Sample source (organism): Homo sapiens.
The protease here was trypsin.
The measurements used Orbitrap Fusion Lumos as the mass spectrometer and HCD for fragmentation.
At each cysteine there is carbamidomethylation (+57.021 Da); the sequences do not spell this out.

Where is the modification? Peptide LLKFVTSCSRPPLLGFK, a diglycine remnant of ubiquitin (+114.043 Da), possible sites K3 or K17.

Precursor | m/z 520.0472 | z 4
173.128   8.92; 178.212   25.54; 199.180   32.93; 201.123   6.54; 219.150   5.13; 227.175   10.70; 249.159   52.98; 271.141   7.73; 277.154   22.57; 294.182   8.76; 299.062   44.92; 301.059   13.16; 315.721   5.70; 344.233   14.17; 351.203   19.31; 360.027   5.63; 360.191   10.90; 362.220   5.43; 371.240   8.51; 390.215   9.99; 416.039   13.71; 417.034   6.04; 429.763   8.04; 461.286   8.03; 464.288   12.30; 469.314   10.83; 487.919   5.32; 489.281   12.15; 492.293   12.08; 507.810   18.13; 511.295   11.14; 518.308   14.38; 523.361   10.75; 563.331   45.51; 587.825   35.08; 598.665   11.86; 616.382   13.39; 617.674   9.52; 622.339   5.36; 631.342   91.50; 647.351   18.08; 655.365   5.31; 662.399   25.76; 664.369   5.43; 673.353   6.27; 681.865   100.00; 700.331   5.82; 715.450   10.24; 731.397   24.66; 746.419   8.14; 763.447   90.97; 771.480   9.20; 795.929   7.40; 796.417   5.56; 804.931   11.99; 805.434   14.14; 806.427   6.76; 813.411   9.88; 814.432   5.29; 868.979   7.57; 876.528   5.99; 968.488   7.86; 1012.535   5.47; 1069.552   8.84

The peptide is LLK(+114.04)FVTSCSRPPLLGFK, with the modification on K3. y11 2+ at 631.342, y12 2+ at 681.865 and y13 2+ at 731.397 can be matched with the modification on K3, but not with it on K17.

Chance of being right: 0.99
Peaks accounted for: 173.128 (int(VT-CO)), 199.180 (a2), 201.123 (int(VT)), 227.175 (b2), 277.154 (y2-NH3), 294.182 (y2), 351.203 (y3), 362.220 (int(K(+114.04)F-CO)), 390.215 (int(K(+114.04)F)), 464.288 (y4), 469.314 (b3), 489.281 (int(K(+114.04)FV)), 507.810 (y9 2+), 587.825 (y10 2+), 616.382 (b4), 617.674 (y15 3+), 622.339 (y11-H2O 2+), 631.342 (y11 2+), 655.365 (y16 3+), 673.353 (y12-NH3 2+), 681.865 (y12 2+), 715.450 (b5), 731.397 (y13 2+), 771.480 (y7), 795.929 (y14-H2O 2+), 796.417 (y14-NH3 2+), 804.931 (y14 2+), 805.434 (y14 2+ isotope)
Likely also present: YLTVAAVFR, charge 2, m/z 520.30; its peaks: 492.293 (y4), 563.331 (y5), 662.399 (y6), 763.447 (y7), 876.528 (y8)